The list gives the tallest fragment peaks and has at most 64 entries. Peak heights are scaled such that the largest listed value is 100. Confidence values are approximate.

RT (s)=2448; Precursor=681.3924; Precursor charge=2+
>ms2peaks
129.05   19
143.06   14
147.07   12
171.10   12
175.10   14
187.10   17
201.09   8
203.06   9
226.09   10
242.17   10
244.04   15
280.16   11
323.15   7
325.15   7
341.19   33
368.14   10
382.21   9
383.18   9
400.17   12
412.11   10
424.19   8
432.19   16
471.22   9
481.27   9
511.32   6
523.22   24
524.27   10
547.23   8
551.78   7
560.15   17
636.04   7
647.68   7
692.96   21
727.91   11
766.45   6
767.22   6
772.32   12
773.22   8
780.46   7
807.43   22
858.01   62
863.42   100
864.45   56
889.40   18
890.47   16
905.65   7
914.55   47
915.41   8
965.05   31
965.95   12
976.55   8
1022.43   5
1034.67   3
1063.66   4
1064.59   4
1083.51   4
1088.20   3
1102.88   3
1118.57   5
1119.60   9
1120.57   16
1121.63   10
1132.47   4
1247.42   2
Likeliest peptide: AAVGSLPPASVAPPK - 0.99
Formula: C62H104N16O18; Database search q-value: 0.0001; Precursor neutral mass: 1360.770 Da
Marked peaks:
- y9, 863.42
- y9 isotope, 864.45
- y3, 341.19
- y11-H2O++, 523.22
- y1-H2O, 129.05
- y9++, 432.19
- y12, 1120.57
- y2, 244.04
- b2, 143.06
- y1, 147.07
- y4, 412.11
- b3, 242.17
- y12 isotope, 1121.63
- y2-H2O, 226.09
- b5-H2O, 368.14
- b6-H2O, 481.27
- a6, 471.22
- y10, 976.55
- y3-H2O, 323.15
- y12-H2O++, 551.78
- y5, 511.32
- y8, 766.45
- b13, 1118.57
- y11, 1063.66

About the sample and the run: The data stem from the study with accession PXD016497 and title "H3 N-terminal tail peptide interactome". Origin (species): Xenopus laevis. Experimental condition: material: egg extract; extract: biotinylated H3.3 N-terminal tail peptide pull-down, streptavidin beads. The protease used was trypsin. Instrument = Orbitrap Fusion; fragmentation = HCD. Fragment tolerance: 0.5 m/z.